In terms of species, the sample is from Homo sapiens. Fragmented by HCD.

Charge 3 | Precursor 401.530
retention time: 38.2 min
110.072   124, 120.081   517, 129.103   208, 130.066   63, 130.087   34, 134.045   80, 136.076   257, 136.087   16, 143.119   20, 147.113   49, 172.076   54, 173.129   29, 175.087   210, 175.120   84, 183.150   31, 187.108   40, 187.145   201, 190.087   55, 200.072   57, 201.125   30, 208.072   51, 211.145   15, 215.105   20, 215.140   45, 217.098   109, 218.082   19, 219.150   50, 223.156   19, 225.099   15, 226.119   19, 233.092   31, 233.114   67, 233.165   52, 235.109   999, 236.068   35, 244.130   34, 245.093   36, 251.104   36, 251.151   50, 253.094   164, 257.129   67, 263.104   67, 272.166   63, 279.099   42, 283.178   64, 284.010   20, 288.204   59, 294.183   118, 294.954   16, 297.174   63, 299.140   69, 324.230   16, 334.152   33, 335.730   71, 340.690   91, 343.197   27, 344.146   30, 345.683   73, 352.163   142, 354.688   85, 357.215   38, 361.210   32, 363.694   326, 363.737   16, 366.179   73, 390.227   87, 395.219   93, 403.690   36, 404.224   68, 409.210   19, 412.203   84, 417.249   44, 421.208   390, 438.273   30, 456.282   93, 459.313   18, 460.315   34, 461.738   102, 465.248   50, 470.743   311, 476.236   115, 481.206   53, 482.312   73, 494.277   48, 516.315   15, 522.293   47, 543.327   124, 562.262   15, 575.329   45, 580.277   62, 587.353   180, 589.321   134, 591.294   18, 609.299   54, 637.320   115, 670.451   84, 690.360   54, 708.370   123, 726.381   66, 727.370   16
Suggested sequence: DFVDHLDKVD
Assignment confidence: high
Elemental formula: C53H79N13O19; Share of listed intensity explained: 52%; Backbone bonds with an ion: 8 of 9; Source protein: Beta-arrestin-2 (ARRB2, P32121); Precursor neutral mass: 1201.568 Da; Order not fixed by the main ion series: D1-F2
Peak identities:
134.045: y1 +D
233.114: y2 +V
361.210: y3 +K
476.236: y4 +D
589.321: y5 +L
726.381: y6 +H
363.694: y6++
421.208: y7++ +D
470.743: y8++ +V
263.104: b2 +DF
215.105: y2-H2O
343.197: y3-H2O
708.370: y6-H2O
354.688: y6-H2O++
412.203: y7-H2O++
461.738: y8-H2O++
245.093: b2-H2O
235.109: a2
223.156: internal-HL-CO
225.099: internal-DH-CO
244.130: internal-DK
251.151: internal-HL
253.094: internal-DH
352.163: internal-VDH
357.215: internal-LDK
366.179: internal-DHL
456.282: internal-LDKV
465.248: internal-VDHL
481.206: internal-DHLD
494.277: internal-HLDK
110.072: imm(H)
120.081: imm(F)